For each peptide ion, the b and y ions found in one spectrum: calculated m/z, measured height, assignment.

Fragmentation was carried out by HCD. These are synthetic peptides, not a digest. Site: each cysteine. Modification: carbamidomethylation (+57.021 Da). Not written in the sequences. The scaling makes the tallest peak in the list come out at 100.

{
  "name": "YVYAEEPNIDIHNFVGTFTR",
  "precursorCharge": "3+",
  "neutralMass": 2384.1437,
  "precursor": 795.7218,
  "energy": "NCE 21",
  "peakList": [[263.139, 58, "b2"], [426.202, 23, "b3"], [497.239, 11, "b4"], [596.317, 9, "y10++"], [626.282, 9, "b5"], [653.831, 7, "y11++"], [755.325, 10, "b6"], [815.920, 66, "y14++"], [880.442, 25, "y15++"], [944.963, 34, "y16++"], [980.482, 44, "y17++"], [1062.013, 100, "y18++"], [1111.547, 4, "y19++"]]
}

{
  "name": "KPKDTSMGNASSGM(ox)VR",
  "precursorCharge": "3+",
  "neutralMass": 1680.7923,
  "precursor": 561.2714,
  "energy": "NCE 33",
  "peakList": [[175.119, 10, "y1"], [226.155, 12, "b2"], [274.187, 4, "y2"], [283.142, 3, "y5++"], [326.658, 4, "y6++"], [394.702, 3, "b7++"], [469.277, 3, "b4"], [478.244, 34, "y4"], [480.234, 22, "b9++"], [515.753, 16, "b10++"], [559.269, 5, "b11++"], [565.276, 74, "y5"], [570.325, 4, "b5"], [652.308, 100, "y6"], [657.357, 9, "b6"], [723.345, 28, "y7"], [777.356, 7, "y15++"], [788.397, 11, "b7"], [837.388, 7, "y8"], [845.419, 14, "b8"], [894.410, 7, "y9"], [959.461, 11, "b9"], [1030.499, 4, "b10"]]
}

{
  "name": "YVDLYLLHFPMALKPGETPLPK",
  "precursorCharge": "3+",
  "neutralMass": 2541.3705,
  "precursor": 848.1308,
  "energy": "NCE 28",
  "peakList": [[147.113, 3, "y1"], [244.166, 39, "y2"], [263.139, 16, "b2"], [357.250, 1, "y3"], [378.166, 33, "b3"], [419.737, 11, "y8++"], [454.302, 7, "y4"], [483.785, 10, "y9++"], [491.250, 12, "b4"], [540.327, 2, "y10++"], [555.350, 5, "y5"], [575.845, 2, "y11++"], [631.334, 2, "b10++"], [641.365, 1, "y12++"], [654.313, 8, "b5"], [684.393, 1, "y6"], [689.892, 10, "y13++"], [696.855, 2, "b11++"], [732.373, 4, "b12++"], [741.414, 3, "y7"], [763.426, 15, "y14++"], [767.397, 9, "b6"], [788.915, 2, "b13++"], [831.955, 30, "y15++"], [838.467, 100, "y8"], [852.963, 2, "b14++"], [880.482, 4, "b7"], [888.497, 20, "y16++"], [901.489, 2, "b15++"], [945.039, 22, "y17++"], [966.562, 6, "y9"], [1017.540, 7, "b8"], [1026.571, 19, "y18++"], [1045.045, 2, "b18++"], [1079.646, 3, "y10"], [1083.113, 5, "y19++"], [1140.627, 23, "y20++"], [1150.113, 9, "b20++"], [1164.609, 10, "b9"], [1190.161, 2, "y21++"], [1281.724, 1, "y12"], [1378.776, 11, "y13"], [1392.702, 2, "b11"], [1463.739, 6, "b12"], [1525.845, 2, "y14"], [1576.823, 14, "b13"], [1704.918, 2, "b14"]]
}